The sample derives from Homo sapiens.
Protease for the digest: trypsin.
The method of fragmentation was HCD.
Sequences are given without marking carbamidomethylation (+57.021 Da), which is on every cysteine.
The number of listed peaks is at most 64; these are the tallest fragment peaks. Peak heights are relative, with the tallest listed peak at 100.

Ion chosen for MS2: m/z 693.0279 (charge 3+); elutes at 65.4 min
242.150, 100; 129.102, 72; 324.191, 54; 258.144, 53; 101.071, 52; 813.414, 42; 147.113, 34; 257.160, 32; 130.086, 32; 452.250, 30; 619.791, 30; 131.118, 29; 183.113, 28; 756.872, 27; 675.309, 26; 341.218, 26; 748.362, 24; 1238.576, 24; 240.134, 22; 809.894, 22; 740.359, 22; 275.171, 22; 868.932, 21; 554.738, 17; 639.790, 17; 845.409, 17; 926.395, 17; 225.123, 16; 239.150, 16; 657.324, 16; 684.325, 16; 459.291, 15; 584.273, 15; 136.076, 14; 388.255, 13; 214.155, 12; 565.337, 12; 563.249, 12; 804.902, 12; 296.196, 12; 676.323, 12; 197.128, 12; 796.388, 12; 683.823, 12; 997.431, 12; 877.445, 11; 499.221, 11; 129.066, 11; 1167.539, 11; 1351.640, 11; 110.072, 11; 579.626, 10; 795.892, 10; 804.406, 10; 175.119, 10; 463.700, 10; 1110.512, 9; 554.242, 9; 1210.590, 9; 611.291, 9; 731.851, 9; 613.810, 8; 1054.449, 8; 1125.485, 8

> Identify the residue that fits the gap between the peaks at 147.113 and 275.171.
The gap is 128.058, which matches glutamine (Q), residue mass 128.059.

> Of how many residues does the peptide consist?
18 amino acid residues.

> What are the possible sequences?
(pyro)-QVLQLQASHRESEEALQK
ID confidence: 98%

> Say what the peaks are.
147.113 -> y1, 275.171 -> y2, 388.255 -> y3, 459.291 -> y4, 804.406 -> y7, 613.810 -> y10++, 657.324 -> y11++, 756.872 -> y13++, 813.414 -> y14++, 877.445 -> y15++, 324.191 -> b3, 452.250 -> b4, 565.337 -> b5, 809.894 -> b14++, 845.409 -> b15++, 129.102 -> y1-H2O, 130.086 -> y1-NH3, 257.160 -> y2-H2O, 258.144 -> y2-NH3, 684.325 -> y12-NH3++, 748.362 -> y13-NH3++, 804.902 -> y14-NH3++, 868.932 -> y15-NH3++, 183.113 -> a2, 296.196 -> a3, 214.155 -> LQ-CO internal, 242.150 -> LQ internal, 341.218 -> VLQ internal, 101.071 -> Imm-Q, 110.072 -> Imm-H